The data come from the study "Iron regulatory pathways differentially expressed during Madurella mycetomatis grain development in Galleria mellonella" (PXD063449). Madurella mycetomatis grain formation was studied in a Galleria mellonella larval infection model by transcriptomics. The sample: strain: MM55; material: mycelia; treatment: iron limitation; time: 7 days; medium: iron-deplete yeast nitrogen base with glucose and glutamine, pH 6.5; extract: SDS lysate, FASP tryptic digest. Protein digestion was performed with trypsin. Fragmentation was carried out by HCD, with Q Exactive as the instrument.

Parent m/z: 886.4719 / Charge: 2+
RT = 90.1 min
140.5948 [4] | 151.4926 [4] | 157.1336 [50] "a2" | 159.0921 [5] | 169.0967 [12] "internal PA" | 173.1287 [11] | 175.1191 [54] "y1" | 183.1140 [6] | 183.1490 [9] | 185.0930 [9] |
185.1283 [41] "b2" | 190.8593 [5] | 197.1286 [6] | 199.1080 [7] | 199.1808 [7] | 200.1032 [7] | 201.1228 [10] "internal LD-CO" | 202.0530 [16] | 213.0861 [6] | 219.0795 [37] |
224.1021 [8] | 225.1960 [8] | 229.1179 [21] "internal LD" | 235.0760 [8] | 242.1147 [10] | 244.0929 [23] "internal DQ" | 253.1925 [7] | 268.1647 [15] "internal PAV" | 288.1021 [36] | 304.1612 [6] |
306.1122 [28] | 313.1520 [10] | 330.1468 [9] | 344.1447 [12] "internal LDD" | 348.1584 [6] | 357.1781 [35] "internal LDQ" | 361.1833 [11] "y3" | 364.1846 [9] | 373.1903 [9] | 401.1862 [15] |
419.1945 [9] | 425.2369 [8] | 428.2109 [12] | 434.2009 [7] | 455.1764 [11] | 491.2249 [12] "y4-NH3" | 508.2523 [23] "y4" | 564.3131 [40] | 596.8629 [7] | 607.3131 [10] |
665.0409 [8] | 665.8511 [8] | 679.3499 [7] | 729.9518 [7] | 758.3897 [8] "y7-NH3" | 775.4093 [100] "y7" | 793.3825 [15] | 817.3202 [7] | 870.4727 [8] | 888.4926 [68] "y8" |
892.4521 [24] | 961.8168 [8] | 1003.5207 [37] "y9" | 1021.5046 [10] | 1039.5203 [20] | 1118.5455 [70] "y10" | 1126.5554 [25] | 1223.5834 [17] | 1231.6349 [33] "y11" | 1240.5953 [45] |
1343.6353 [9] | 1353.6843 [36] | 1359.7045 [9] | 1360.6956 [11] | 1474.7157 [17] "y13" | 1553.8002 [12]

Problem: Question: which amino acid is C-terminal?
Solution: Arginine, symbol R.

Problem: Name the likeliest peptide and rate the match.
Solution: AILDQLDDLPAVFADR (good, 90%)